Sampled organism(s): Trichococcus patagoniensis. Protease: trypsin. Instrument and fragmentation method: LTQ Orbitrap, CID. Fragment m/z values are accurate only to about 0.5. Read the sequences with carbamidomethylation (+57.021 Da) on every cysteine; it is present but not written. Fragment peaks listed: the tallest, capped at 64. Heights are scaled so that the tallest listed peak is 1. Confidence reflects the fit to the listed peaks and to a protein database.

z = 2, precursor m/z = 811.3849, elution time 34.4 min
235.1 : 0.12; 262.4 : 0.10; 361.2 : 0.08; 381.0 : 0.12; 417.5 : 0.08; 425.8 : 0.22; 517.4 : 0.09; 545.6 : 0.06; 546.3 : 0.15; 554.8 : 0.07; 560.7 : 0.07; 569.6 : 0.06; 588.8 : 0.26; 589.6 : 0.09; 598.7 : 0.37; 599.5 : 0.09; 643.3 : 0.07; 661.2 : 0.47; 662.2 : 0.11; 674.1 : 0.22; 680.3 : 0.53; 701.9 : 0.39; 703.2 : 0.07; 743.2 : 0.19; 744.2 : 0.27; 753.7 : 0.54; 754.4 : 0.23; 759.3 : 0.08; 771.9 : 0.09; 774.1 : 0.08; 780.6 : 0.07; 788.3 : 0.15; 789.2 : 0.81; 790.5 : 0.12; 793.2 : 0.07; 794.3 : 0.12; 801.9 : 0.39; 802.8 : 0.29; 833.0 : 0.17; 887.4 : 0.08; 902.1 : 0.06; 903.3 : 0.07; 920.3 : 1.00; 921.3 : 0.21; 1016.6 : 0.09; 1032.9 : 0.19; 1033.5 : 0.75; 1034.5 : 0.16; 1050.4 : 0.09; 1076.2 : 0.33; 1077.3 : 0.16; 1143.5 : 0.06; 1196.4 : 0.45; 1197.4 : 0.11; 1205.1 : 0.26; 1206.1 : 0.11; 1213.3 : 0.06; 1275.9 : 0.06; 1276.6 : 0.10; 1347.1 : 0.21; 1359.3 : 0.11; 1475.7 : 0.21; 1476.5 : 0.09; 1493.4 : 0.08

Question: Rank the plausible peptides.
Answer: DFYYLMKDEAAQK
ID confidence: 99%
Runners-up: none close

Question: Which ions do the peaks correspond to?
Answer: 661.2 is y6, 789.2 is y7, 920.3 is y8, 1033.5 is y9, 517.4 is y9^2, 1196.4 is y10, 598.7 is y10^2, 1359.3 is y11, 680.3 is y11^2, 753.7 is y12^2, 425.8 is b3, 588.8 is b4, 701.9 is b5, 833.0 is b6, 1076.2 is b8, 1205.1 is b9, 1347.1 is b11, 902.1 is y8-H2O, 674.1 is a5 or b11^2, 801.9 is precursor-H2O^2, 662.2 is y6 iso1, 921.3 is y8 iso1, 1034.5 is y9 iso1, 1077.3 is b8 iso1, 1197.4 is y10 iso1, 1206.1 is b9 iso1

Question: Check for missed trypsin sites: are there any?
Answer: Yes, 1: after K7.

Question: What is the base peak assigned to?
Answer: m/z 920.3 is y8: the last 8 residues (MKDEAAQK), charge 1+.